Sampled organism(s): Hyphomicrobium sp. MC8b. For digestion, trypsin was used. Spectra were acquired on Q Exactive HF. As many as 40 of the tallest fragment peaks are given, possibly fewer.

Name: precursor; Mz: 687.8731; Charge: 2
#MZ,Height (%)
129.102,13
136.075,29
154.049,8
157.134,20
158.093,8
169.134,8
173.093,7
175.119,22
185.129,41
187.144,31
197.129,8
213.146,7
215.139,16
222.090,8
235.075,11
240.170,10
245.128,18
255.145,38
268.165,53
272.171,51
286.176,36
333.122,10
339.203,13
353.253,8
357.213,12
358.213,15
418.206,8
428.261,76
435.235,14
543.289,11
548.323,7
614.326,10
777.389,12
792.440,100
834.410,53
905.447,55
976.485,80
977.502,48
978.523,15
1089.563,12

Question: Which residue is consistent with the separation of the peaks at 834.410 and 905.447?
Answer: Gap of 71.037 observed, consistent with residue mass 71.037 for alanine (A).

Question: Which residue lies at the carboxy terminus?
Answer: Arginine (R).

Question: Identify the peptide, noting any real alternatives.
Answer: IATIAAGYADGVPR
Assignment confidence: 0.99
Competing matches: -

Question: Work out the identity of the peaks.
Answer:
175.119 → y1
272.171 → y2
428.261 → y4
543.289 → y5
614.326 → y6
777.389 → y7
834.410 → y8
905.447 → y9
976.485 → y10
1089.563 → y11
185.129 → b2
286.176 → b3
158.093 → y1-NH3
255.145 → y2-NH3
268.165 → b3-H2O
157.134 → a2
169.134 → internal VP-CO
173.093 → internal AT
187.144 → internal TI-CO
197.129 → internal VP
215.139 → internal TI
357.213 → internal ATIA
136.075 → imm. Y

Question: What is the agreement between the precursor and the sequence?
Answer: Expected m/z 687.8724; deviation +1.0 ppm.

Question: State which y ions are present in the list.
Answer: y1, y2, y4, y5, y6, y7, y8, y9, y10 and y11.